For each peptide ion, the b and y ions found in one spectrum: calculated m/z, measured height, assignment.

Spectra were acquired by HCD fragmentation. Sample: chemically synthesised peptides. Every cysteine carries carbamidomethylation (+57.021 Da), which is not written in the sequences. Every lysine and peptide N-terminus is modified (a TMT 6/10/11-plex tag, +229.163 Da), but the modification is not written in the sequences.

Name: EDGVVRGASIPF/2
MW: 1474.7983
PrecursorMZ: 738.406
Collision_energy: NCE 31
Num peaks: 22
166.086 1 y1
263.139 100 y2
359.213 11 b1
376.223 3 y3
443.253 9 b6 2+
463.255 6 y4
471.764 2 b7 2+
474.240 40 b2
507.283 4 b8 2+
531.261 3 b3
550.799 26 b9 2+
607.341 46 b10 2+
630.330 7 b4
655.867 11 b11 2+
729.398 28 b5
747.415 2 y7
846.483 1 y8
885.499 2 b6
1002.573 25 y10
1100.590 5 b9
1117.600 7 y11
1213.674 18 b10

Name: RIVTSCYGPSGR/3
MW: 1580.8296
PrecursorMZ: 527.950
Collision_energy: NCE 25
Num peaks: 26
175.119 44 y1
193.639 10 b1 2+
208.616 15 y4 2+
237.127 7 y5 2+
250.181 5 b2 2+
299.716 7 b3 2+
318.659 11 y6 2+
319.172 5 y3
350.239 14 b4 2+
393.755 21 b5 2+
398.674 13 y7 2+
416.225 48 y4
442.190 9 y8 2+
473.247 100 y5
473.771 62 b6 2+
555.302 67 b7 2+
583.813 90 b8 2+
636.310 69 y6
675.856 49 b10 2+
704.366 53 b11 2+
796.341 20 y7
883.373 27 y8
946.534 8 b6
984.420 8 y9
1109.598 6 b7
1166.619 6 b8

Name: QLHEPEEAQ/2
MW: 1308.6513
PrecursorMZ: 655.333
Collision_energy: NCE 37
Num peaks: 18
147.076 30 y1
218.114 14 y2
347.156 1 y3
358.229 26 b1
369.211 46 b4 2+
417.737 29 b5 2+
471.313 41 b2
476.199 1 y4
482.258 39 b6 2+
546.780 43 b7 2+
573.251 16 y5
582.298 14 b8 2+
608.372 56 b3
737.414 100 b4
834.467 1 b5
963.510 4 b6
1092.552 6 b7
1163.589 2 b8

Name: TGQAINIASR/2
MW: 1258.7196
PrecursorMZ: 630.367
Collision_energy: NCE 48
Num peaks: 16
175.119 66 y1
262.151 13 y2
331.218 18 b1
333.188 14 y3
388.239 15 b2
446.272 11 y4
516.298 74 b3
560.315 10 y5
587.335 100 b4
673.399 7 y6
700.419 27 b5
744.436 8 y7
814.462 46 b6
872.495 2 y8
927.546 3 b7
929.516 9 y9

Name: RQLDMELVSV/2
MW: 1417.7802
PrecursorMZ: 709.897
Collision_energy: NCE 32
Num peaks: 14
118.086 2 y1
205.118 24 y2
304.187 2 y3
386.271 1 b1
437.244 3 b5 2+
501.766 56 b6 2+
558.308 100 b7 2+
607.842 73 b8 2+
651.358 32 b9 2+
742.441 8 b4
873.481 1 b5
1002.524 11 b6
1115.608 14 b7
1214.677 6 b8

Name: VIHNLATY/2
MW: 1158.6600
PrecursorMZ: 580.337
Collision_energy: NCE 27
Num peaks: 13
182.081 5 y1
283.129 16 y2
329.239 1 b1
347.216 85 b4 2+
354.166 3 y3
403.758 100 b5 2+
439.276 97 b6 2+
442.323 5 b2
489.800 32 b7 2+
579.382 11 b3
693.424 7 b4
806.509 8 b5
877.546 8 b6

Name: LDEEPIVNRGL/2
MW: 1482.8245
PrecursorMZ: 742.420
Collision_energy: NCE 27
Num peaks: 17
189.123 3 y2
343.254 41 b1
345.224 5 y3
458.281 98 b2
558.336 5 y5
587.324 39 b3
648.361 92 b9 2+
676.872 32 b10 2+
716.366 100 b4
768.473 88 y7
813.419 6 b5
897.515 22 y8
926.503 28 b6
1025.572 21 b7
1026.558 67 y9
1139.615 4 b8
1141.585 24 y10

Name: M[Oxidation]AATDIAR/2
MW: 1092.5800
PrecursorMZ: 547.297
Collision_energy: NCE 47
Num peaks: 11
175.119 100 y1
246.156 12 y2
359.240 95 y3
377.206 4 b1
448.243 5 b2
474.267 14 y4
519.280 2 b3
575.315 5 y5
646.352 11 y6
717.389 27 y7
735.354 6 b5

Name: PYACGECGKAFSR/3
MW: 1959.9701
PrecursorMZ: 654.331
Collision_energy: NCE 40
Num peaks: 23
175.119 100 y1
262.151 10 y2
409.219 14 y3
447.772 7 y6 2+
480.257 17 y4
490.286 35 b2
527.787 22 y7 2+
561.323 23 b3
700.834 6 y10 2+
721.354 13 b4
736.353 10 y11 2+
741.368 12 b9 2+
776.886 12 b10 2+
778.376 14 b5
817.884 12 y12 2+
850.420 4 b11 2+
907.418 15 b6
1054.567 15 y7
1124.470 5 b8
1240.631 10 y9
1400.661 9 y10
1471.698 10 y11
1634.762 8 y12

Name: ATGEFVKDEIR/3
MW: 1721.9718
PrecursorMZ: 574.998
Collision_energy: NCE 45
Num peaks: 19
175.119 98 y1
288.203 100 y2
301.207 26 b1
402.255 9 b2
417.246 39 y3
459.276 11 b3
494.803 1 y6 2+
532.273 6 y4
568.337 4 y7 2+
588.319 35 b4
596.361 4 b7 2+
653.874 23 b8 2+
661.369 2 y9 2+
711.893 4 y10 2+
718.395 8 b9 2+
735.387 19 b5
774.937 4 b10 2+
834.456 8 b6
889.530 2 y5

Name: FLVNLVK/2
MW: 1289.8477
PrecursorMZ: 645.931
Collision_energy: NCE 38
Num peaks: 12
376.276 98 y1
377.239 100 b1
475.344 41 y2
490.323 73 b2
588.428 18 y3
589.391 37 b3
702.471 40 y4
703.434 37 b4
801.540 26 y5
816.518 26 b5
914.624 20 y6
915.586 19 b6

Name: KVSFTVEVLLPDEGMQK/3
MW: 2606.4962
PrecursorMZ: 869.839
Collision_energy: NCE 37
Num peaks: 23
376.276 14 y1
504.334 9 y2
511.326 10 b5 2+
517.263 7 y7 2+
560.860 13 b6 2+
587.428 3 b1
625.381 100 b7 2+
674.916 82 b8 2+
686.497 2 b2
692.396 13 y4
731.458 23 b9 2+
788.000 2 b10 2+
821.439 13 y5
936.466 9 y6
1021.645 4 b5
1033.519 73 y7
1120.713 3 b6
1146.603 9 y8
1249.756 14 b7
1259.687 5 y9
1348.824 11 b8
1461.908 6 b9
1574.992 3 b10